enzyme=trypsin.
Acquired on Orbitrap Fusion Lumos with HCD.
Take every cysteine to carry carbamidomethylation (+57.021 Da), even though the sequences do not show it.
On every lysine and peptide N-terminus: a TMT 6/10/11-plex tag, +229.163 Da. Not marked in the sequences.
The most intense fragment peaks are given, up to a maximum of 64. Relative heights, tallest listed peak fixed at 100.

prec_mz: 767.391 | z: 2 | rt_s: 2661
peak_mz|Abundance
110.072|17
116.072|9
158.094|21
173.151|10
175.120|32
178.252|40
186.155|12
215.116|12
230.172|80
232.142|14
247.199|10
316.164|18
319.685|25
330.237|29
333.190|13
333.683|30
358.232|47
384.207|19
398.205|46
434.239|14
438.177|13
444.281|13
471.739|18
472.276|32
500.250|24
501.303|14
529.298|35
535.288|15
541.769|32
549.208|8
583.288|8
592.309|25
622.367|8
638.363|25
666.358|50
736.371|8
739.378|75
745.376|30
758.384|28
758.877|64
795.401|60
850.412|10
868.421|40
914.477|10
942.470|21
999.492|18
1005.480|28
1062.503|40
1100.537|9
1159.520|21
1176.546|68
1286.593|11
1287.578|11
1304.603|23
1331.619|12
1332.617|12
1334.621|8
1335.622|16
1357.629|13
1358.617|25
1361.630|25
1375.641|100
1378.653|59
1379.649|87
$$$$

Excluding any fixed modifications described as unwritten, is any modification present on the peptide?
Modifications to report: none.

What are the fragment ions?
ion	m/z
y1 +R	175.120
y2 +G	232.142
y3 +T	333.190
y4 +T	434.239
y5 +T	535.288
y6 +G	592.309
y7 +F	739.378
y8 +E	868.421
y9 +H	1005.480
y10 +G	1062.503
y11 +N	1176.546
b1 +Q	358.232
b2 +N	472.276
b3 +G	529.298
b4 +H	666.358
b5 +E	795.401
b6 +F	942.470
b6^2	471.739
b7 +G	999.492
b7^2	500.250
b8 +T	1100.537
y1-NH3	158.094
y2-NH3	215.116
y3-NH3	316.164
y8-H2O	850.412
y11-NH3	1159.520
b8-H2O^2	541.769
a1	330.237
a2	444.281
a3	501.303
a4	638.363
a6	914.477
precursor-H2O^2	758.384
precursor-NH3^2	758.877
int(NGHE)	438.177
immonium H	110.072
whole tag	230.172

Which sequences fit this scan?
{"QNGHEFGTTTGR": "very strong, 99%"}

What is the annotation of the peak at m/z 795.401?
m/z 795.401, ion b5, the first 5 residues (QNGHE), charge 1+.